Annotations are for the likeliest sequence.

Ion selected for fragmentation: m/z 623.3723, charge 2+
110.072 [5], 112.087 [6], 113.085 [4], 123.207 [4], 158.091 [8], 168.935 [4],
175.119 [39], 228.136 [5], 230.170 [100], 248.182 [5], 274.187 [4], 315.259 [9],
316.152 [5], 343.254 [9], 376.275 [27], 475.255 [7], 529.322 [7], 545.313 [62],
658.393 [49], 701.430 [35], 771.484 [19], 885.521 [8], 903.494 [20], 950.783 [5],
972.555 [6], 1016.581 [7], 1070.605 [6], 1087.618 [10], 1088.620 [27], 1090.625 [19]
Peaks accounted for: immonium R-17 at 112.087; y1-17 at 158.091; y1 at 175.119; internal LN at 228.136; tag ion at 230.170; y2 at 274.187; a1 at 315.259; internal SDI at 316.152; b1 at 343.254; b3 at 545.313; b4 at 658.393; y6 at 701.430; b5 at 771.484; b6 at 885.521; y8 at 903.494; b7 at 972.555
Potential peptides:
  [TMT6plex]-ISDILNSVR (very high)
Modified residues: a TMT 6/10/11-plex tag on the N-terminus
Monoisotopic mass: 1244.7291 Da
Intensity explained: 74%
Protein match: Calcium/calmodulin-dependent protein kinase type II subunit beta (CAMK2B, Q13554)
Precursor neutral mass: 1244.730 Da
Residues whose order the peaks leave open: S2-D3

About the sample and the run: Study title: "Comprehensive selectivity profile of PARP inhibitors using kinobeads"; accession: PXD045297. Species of origin: Homo sapiens. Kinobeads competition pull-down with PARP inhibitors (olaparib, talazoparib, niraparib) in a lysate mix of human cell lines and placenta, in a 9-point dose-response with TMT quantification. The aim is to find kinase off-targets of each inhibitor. Sample conditions: material: lysate mix of HEK293, K-562, HepG2 cells and placenta; method: kinobeads pull-down, TMT labelled. The protein sample was treated with trypsin for digestion.